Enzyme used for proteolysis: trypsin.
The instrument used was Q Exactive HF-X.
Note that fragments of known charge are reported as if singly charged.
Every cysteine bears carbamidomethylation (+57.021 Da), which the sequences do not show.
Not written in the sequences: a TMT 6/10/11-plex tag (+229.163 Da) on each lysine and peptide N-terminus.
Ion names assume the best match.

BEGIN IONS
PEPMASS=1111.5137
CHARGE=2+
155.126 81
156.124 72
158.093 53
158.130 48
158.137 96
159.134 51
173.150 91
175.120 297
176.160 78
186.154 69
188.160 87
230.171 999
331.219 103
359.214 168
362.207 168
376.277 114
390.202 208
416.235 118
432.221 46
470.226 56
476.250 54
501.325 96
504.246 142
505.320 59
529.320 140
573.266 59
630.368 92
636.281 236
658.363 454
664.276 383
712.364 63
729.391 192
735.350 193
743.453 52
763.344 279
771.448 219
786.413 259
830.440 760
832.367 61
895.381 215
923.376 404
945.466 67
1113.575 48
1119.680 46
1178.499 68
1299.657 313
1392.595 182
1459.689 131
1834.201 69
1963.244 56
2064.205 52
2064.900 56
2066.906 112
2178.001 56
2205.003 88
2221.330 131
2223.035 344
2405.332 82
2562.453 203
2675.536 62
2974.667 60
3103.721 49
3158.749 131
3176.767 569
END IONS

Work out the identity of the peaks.
175.120 y1; 432.221 y3; 729.391 y6; 830.440 y7; 945.466 y8; 1299.657 y12; 1459.689 y13; 390.202 b1; 504.246 b2; 664.276 b3; 763.344 b4; 923.376 b5; 1178.499 b8; 1392.595 b10; 158.093 y1-NH3; 712.364 y6-NH3; 362.207 a1; 476.250 a2; 636.281 a3; 735.350 a4; 895.381 a5; 470.226 int(PGTVD); 230.171 tag ion

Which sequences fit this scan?
#1 CNCVCPGTVDTPSLQER	99%

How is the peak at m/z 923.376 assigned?
The peak at m/z 923.376 is the ion b5, which here means the first 5 residues (CNCVC), charge 1+.

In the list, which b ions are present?
b1, b2, b3, b4, b5, b8 and b10.

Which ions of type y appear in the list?
y1, y3, y6, y7, y8, y12 and y13.

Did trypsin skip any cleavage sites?
No missed cleavages.